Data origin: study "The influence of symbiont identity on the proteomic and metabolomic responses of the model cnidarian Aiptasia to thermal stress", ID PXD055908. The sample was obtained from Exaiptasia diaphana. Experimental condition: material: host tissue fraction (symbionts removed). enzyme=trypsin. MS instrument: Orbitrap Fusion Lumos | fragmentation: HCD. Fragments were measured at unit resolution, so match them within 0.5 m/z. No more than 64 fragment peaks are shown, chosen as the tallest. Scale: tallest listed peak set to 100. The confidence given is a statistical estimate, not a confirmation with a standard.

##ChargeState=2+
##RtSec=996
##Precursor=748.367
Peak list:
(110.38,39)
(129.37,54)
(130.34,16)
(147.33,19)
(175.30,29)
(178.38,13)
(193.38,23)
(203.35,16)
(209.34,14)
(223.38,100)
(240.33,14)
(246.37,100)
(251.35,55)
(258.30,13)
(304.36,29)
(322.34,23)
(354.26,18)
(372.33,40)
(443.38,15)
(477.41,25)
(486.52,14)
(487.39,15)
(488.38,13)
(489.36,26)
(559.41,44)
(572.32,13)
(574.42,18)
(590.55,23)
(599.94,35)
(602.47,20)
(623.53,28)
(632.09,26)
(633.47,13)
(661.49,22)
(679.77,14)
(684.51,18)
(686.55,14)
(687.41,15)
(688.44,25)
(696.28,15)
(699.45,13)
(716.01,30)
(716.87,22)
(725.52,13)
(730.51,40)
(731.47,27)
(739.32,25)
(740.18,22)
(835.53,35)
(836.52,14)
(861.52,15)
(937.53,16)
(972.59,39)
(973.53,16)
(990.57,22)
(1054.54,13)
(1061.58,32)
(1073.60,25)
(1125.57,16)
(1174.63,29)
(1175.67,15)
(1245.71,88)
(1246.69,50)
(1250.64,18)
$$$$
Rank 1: HIATTHFEPTDAR, 0.99
Calculated mass: 1494.7215 Da
Explained intensity: 48%
Bonds covered: 9 of 12
Measured neutral mass: 1494.719 Da
Order taken from the database: H1-I2, P9-D11
Peak annotations:
mz,ion
175.30,y1
223.38,a2
246.37,y2
251.35,b2
304.36,b3-H2O
322.34,b3
559.41,y5
623.53,y11²⁺
633.47,a6
661.49,b6
688.44,y6
835.53,y7
836.52,y7 iso1
937.53,b8
972.59,y8
973.53,y8 iso1
1073.60,y9
1174.63,y10
1175.67,y10 iso1
1245.71,y11
1246.69,y11 iso1
1250.64,b11